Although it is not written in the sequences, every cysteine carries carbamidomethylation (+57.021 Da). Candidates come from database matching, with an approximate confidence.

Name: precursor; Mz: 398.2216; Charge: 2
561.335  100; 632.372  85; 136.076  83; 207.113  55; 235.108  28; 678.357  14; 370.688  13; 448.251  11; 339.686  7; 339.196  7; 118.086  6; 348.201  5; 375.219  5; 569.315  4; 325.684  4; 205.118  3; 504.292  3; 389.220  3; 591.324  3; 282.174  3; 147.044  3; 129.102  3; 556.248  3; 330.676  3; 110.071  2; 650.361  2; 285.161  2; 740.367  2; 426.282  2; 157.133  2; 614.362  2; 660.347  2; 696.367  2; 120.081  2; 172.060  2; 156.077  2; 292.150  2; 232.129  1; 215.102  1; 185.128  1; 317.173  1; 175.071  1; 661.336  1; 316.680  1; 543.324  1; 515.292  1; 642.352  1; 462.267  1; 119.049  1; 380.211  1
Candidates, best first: {"YALRSSV": "confident, 99%"}
Mods: none | Elemental formula: C35H58N10O11 | Error: -0.0 ppm | Intensity explained: 85% | Order not shown by the fragments: none
Ion assignments:
| m/z | ion |
|---|---|
| 561.34 | y5 |
| 632.37 | y6 |
| 136.08 | immonium Y |
| 207.11 | a2 |
| 235.11 | b2 |
| 678.36 | b6 |
| 448.25 | y4 |
| 339.69 | b6(2+) |
| 118.09 | y1 |
| 205.12 | y2 |
| 504.29 | b4 |
| 389.22 | prec-H2O(2+) |
| 591.32 | b5 |
| 330.68 | b6-H2O(2+) |
| 650.36 | a6 |
| 157.13 | internal AL-CO |
| 614.36 | y6-H2O |
| 660.35 | b6-H2O |
| 292.15 | y3 |
| 185.13 | internal AL |
| 175.07 | internal SS |
| 661.34 | b6-NH3 |
| 543.32 | y5-H2O |

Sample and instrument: Conditions of this sample: run type: standard. Peptide fragmentation: HCD. Sample: chemically synthesised peptides.